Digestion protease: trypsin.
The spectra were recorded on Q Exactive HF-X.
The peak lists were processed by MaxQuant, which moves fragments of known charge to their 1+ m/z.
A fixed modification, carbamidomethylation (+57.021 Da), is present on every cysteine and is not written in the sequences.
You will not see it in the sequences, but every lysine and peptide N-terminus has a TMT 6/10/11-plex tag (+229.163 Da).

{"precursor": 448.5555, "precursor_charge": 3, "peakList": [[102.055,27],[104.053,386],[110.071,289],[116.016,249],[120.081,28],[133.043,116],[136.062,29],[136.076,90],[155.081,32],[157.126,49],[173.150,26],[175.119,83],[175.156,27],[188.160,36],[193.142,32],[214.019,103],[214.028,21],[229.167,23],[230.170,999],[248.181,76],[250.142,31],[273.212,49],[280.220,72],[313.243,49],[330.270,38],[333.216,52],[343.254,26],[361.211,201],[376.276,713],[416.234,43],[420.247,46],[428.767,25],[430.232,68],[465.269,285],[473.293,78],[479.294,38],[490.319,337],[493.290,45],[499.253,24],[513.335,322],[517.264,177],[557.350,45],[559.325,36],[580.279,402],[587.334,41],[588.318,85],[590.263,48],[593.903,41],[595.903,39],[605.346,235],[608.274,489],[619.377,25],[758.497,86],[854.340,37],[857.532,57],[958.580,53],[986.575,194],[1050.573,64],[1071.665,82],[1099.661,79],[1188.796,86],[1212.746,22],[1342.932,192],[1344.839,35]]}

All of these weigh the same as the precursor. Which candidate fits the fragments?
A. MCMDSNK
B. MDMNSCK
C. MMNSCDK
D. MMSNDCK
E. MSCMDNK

The answer is MSCMDNK, option E.

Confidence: 98%
Annotated peaks: {"104.053": "imm M", "133.043": "imm C(cam)", "230.170": "intact tag", "333.216": "a1", "361.211": "b1", "376.276": "y1", "420.247": "a2", "430.232": "b2-18", "473.293": "y2-17", "490.319": "y2", "580.279": "a3", "587.334": "y3-18", "588.318": "y3-17", "590.263": "b3-18", "605.346": "y3", "608.274": "b3", "854.340": "b5"}